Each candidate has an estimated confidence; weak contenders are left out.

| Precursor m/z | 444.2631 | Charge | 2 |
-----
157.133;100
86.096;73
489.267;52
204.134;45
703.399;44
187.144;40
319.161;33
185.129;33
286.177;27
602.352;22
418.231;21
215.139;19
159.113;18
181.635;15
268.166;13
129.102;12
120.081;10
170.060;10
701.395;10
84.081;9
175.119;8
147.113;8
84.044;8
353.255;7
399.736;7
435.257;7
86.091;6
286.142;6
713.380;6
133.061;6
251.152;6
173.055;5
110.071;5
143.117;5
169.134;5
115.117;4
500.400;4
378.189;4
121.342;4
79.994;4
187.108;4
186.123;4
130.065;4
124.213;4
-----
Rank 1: ALTLAVDGK
Reliability: very strong, 99%
PTMs: none
Monoisotopic mass: 886.5124 Da
Bonds covered: 7 of 8
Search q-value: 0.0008
Measured neutral mass: 886.512 Da
Order not shown by the fragments: A1-L2
Interpreted peaks: 84.081 immonium K-NH3; 86.096 immonium L/I; 129.102 y1-H2O; 147.113 y1; 157.133 a2; 173.055 internal-DG; 185.129 b2; 186.123 y2-H2O; 187.108 y2-NH3; 187.144 internal-LT-CO; 204.134 y2; 215.139 internal-LT; 268.166 b3-H2O; 286.142 internal-AVD; 286.177 b3; 319.161 y3; 399.736 y8-H2O++; 418.231 y4; 435.257 parent-H2O++; 489.267 y5; 602.352 y6; 703.399 y7

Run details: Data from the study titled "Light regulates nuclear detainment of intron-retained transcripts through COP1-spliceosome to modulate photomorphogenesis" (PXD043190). This sample is of Arabidopsis thaliana origin. Sample conditions: genotype: DCS1 overexpression (YFP tag); treatment: immunoprecipitation bait DCS1 (YFP tag). Peptides were produced with trypsin as the protease. The spectra come from Orbitrap Fusion, and fragmentation was by HCD.